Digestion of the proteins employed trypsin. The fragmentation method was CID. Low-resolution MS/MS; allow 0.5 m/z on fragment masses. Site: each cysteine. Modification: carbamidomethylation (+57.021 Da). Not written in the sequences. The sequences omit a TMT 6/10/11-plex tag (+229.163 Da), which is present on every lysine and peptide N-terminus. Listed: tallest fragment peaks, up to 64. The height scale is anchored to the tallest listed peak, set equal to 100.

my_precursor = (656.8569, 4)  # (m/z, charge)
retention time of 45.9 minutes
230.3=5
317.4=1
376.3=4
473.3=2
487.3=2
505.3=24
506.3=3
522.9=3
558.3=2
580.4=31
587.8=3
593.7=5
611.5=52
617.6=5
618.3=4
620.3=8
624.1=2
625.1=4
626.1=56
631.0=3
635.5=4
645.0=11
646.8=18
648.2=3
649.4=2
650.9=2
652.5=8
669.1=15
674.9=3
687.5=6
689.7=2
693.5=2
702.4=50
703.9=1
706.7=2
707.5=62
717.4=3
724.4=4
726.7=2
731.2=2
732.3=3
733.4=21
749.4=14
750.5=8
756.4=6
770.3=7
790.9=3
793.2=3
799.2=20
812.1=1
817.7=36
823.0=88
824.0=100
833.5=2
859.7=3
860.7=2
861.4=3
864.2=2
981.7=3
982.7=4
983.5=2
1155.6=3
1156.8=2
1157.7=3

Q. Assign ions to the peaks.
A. 376.3 (y1); 505.3 (y2); 620.3 (y3); 749.4 (y4); 611.5 (y6^2+); 669.1 (y7^2+); 733.4 (y8^2+); 790.9 (y9^2+); 646.8 (y10^3+); 687.5 (b4); 522.9 (b5^2+); 580.4 (b6^2+); 645.0 (b7^2+); 702.4 (b8^2+); 626.1 (b10^3+); 707.5 (b12^3+); 487.3 (y2-H2O); 652.5 (p-H2O^4+); 506.3 (y2 isotope); 750.5 (y4 isotope)

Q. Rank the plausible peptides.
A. SLQEKDEDKDEDEK
Est. probability: 99%

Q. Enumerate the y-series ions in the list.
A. y1, y2, y3, y4, y6, y7, y8, y9 and y10.

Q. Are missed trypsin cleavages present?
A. Total missed: 2 (after K5 and K9).